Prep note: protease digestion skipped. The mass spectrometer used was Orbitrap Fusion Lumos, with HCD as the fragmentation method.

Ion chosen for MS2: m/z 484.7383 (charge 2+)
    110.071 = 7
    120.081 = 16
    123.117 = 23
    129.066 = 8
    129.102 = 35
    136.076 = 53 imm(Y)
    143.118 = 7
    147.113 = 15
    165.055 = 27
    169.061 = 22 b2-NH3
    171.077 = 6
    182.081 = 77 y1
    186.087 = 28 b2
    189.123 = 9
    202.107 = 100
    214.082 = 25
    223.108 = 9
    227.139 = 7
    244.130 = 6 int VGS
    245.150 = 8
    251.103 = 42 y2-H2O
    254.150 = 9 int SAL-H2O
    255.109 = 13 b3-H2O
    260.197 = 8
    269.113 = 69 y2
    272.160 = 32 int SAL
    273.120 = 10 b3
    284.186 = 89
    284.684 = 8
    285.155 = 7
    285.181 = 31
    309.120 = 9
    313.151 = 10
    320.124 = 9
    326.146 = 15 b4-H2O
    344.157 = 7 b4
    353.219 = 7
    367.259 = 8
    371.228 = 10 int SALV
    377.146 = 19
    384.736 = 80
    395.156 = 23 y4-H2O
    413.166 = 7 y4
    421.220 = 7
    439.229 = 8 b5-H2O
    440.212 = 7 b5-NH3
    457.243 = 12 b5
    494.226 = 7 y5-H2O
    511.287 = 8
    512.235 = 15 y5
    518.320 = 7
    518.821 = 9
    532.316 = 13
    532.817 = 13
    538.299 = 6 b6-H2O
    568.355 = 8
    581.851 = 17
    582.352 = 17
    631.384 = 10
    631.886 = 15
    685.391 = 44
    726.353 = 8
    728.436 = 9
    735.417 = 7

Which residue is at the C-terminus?
Tyrosine, i.e. Y.

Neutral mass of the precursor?
In daltons, 967.462, from (m/z − 1.00728) × 2.

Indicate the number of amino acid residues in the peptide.
10 residues.

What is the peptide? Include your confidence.
GQSALVGSSY
Est. probability: 99%

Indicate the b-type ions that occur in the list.
b2, b3, b4 and b5.

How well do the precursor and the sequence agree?
Calculated m/z: 484.7378; error: +1.0 ppm.

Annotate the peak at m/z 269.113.
m/z 269.113 represents y2, namely the last 2 residues (SY), charge 1+.

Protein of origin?
Glucose-6-phosphate exchanger SLC37A4 (SLC37A4, O43826), residues 256 to 265.